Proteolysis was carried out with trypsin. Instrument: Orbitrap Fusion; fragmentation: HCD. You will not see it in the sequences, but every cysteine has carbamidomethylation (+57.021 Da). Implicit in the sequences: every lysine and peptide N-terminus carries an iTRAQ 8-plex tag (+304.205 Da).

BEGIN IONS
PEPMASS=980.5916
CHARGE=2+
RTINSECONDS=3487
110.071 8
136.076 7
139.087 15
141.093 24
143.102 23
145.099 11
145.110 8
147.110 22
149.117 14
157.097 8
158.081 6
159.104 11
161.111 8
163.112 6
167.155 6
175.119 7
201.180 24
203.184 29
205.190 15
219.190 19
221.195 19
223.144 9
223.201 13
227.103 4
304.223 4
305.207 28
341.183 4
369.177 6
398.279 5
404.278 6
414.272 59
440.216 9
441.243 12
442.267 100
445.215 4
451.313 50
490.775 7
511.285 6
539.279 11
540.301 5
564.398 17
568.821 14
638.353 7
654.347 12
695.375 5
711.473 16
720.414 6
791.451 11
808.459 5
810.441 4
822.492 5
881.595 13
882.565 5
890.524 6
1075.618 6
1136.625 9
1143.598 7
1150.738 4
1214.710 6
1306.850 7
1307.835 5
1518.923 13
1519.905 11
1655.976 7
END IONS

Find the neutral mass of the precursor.
1959.169 Da, the result of (m/z minus 1.00728) times 2.

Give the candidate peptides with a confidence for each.
HPDGVAVVGIFLK
Match confidence: 0.99
Other candidates: n/a

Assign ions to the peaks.
110.071 [imm H]; 157.097 [internal-GV]; 369.177 [internal-PDGV]; 414.272 [a1]; 441.243 [b6(2+)]; 442.267 [b1]; 451.313 [y1]; 490.775 [b7(2+)]; 539.279 [internal-PDGVAV]; 540.301 [b8(2+)]; 564.398 [y2]; 568.821 [b9(2+)]; 654.347 [b3]; 711.473 [y3]; 810.441 [b5]; 1136.625 [b9]; 1150.738 [y8]; 1306.850 [y10]; 1518.923 [y12]